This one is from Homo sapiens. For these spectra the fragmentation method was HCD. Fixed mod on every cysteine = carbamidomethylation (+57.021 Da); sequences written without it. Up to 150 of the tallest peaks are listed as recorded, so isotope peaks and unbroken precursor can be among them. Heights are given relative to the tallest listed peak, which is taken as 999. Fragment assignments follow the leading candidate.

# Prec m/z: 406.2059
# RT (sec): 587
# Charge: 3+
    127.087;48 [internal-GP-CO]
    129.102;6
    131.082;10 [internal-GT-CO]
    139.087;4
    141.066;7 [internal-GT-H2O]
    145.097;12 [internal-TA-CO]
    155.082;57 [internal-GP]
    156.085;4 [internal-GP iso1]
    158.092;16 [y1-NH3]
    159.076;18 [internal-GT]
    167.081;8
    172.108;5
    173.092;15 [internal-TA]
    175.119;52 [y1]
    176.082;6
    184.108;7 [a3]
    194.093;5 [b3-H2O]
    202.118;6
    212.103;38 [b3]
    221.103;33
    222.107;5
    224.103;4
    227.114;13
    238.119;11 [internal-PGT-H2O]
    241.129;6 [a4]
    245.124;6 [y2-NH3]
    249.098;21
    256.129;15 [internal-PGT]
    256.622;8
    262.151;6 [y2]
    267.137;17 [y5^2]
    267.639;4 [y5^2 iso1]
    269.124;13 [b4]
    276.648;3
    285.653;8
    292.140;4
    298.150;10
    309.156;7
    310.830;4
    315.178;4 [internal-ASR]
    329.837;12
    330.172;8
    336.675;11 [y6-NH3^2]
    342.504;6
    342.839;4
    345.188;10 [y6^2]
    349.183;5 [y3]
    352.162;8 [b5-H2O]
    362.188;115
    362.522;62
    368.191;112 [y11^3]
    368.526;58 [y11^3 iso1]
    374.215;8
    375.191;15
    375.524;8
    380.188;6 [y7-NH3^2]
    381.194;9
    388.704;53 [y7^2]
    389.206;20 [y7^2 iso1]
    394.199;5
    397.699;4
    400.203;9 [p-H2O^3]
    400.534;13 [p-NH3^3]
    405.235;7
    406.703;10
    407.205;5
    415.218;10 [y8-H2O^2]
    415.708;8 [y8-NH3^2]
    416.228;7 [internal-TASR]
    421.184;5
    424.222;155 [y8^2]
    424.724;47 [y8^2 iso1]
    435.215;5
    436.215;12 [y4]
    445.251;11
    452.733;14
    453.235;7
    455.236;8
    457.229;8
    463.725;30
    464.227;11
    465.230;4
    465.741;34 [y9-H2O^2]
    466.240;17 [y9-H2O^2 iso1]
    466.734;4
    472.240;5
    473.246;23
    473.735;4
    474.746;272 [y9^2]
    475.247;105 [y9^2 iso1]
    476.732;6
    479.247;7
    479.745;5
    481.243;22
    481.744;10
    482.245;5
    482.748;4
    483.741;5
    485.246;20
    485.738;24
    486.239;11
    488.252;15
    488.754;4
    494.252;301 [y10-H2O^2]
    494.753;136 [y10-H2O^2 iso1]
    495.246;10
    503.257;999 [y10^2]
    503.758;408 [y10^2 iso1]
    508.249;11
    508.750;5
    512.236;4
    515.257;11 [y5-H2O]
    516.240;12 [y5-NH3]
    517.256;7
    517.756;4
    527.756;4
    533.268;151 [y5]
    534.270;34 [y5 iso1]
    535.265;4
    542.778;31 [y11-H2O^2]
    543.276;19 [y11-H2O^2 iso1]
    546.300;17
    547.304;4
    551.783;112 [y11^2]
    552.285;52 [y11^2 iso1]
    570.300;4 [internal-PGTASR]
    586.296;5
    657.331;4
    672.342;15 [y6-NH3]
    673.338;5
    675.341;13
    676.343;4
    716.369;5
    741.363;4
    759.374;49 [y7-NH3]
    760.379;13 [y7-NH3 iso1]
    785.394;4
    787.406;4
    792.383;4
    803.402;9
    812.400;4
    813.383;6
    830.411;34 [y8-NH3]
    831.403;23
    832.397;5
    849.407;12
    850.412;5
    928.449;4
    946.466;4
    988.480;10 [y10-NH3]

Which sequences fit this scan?
GGPGTASRPSSSR
Confidence in the match: 99%